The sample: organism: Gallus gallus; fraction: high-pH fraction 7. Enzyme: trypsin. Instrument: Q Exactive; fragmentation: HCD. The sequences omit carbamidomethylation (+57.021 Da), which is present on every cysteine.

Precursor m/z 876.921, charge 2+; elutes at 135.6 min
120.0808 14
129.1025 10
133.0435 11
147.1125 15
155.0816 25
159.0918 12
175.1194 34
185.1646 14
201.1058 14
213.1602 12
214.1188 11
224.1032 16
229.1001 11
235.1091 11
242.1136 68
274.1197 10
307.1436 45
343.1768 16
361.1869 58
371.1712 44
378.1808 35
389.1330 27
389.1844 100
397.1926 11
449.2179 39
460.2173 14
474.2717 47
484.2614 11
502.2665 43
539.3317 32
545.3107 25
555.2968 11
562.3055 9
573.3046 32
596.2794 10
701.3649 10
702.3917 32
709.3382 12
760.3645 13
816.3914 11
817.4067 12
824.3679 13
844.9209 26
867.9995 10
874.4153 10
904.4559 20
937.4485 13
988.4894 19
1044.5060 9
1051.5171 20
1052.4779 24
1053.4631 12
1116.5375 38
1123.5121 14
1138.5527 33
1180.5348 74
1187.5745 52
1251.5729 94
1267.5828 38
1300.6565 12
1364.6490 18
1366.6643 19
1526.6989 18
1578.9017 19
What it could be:
#1 PGSFIAGADIDM(+15.99)IAACK - 99%
PTMs: oxidation on M12
Formula: C75H121N19O25S2
Bonds covered: 15 of 16
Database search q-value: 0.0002
Measured neutral mass: 1751.827 Da
Order taken from the database: P1-G2
Annotation: 389.1844 -> b4, 1251.5729 -> y12, 1180.5348 -> y11, 242.1136 -> b3, 361.1869 -> a4, 1187.5745 -> y12-CH4SO, 474.2717 -> a5, 307.1436 -> y2, 371.1712 -> b4-H2O, 502.2665 -> b5, 449.2179 -> y4, 1116.5375 -> y11-CH4SO, 378.1808 -> y3, 573.3046 -> b6, 844.9209 -> precursor-CH4SO(2+), 545.3107 -> a6, 155.0816 -> b2, 1052.4779 -> y9, 1364.6490 -> y13, 224.1032 -> b3-H2O, 147.1125 -> y1, 120.0808 -> imm. F, 1123.5121 -> y10, 760.3645 -> y7-CH4SO, 824.3679 -> y7, 937.4485 -> y8, 709.3382 -> y6, 1300.6565 -> y13-CH4SO, 555.2968 -> b6-H2O, 214.1188 -> a3, 816.3914 -> b9, 235.1091 -> int. SF, 133.0435 -> imm. C(cam), 701.3649 -> b8, 129.1025 -> y1-H2O, 562.3055 -> y5, 1044.5060 -> b11